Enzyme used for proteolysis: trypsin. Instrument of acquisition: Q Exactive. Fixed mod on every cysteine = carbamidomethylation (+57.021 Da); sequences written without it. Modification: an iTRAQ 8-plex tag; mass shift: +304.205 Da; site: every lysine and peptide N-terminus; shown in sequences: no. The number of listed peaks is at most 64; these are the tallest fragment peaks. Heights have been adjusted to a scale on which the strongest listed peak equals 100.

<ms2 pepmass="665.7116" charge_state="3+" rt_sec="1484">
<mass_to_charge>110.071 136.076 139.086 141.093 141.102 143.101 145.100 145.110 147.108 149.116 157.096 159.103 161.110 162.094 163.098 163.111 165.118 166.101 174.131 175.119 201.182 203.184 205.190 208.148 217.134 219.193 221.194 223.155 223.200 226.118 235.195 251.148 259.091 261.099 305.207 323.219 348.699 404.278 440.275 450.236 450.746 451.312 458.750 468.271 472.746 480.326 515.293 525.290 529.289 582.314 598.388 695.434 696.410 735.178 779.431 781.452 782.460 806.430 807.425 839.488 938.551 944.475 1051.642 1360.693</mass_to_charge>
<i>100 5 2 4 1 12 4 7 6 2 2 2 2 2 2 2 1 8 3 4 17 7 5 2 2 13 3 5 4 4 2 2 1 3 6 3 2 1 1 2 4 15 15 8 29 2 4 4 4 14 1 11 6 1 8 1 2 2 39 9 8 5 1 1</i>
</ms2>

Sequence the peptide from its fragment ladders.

Precursor at m/z 665.7116 and 3+, hence neutral mass 1994.113 Da.

The y ladder begins at 19.018 (water plus a proton) and is read from the C-terminus:
y1 451.312: +432.294 = K(+304.21)
y2 598.388: +147.076 = F
y3 695.434: +97.046 = P
y4 782.460: +87.026 = S
y5 839.488: +57.028 = G
y6 938.551: +99.063 = V
y7 1051.642: +113.091 = L/I
Step from the final y ion to the whole peptide (MH+): 943.48 = residues not identified by this step

The b ladder begins at 1.007 (a proton) and is read from the N-terminus:
b1 468.271: +467.264 = Y with the terminal +304.21
b2 525.290: +57.019 = G
b3 582.314: +57.024 = G
b5 807.425: +225.111 = tentatively P + Q, order unknown
b6 944.475: +137.050 = H

The steps fix YGG[gap 225.111]HLVGSPFK, where a mass stands for residues that they leave open. L = Leu or Ile.

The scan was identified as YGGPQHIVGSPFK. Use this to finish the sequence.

The gap of 225.111 is PQ, calculated 225.111.
Peptide mass: 1994.120 Da (calculated).

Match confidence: 0.99
Fragment ions: Imm-H at 110.071, b(5) at 807.425, b(6)++ at 472.746, y(1) at 451.312, b(3) at 582.314, y(3) at 695.434, y(5) at 839.488, a(5) at 779.431, y(6) at 938.551, b(1) at 468.271, internal HI-CO at 223.155, b(6) at 944.475, Imm-Y at 136.076, b(2) at 525.290, internal PQ at 226.118, b(7)++ at 529.289, y(4) at 782.460, internal VG at 157.096, internal HI at 251.148, y(7) at 1051.642, a(1) at 440.275, y(2) at 598.388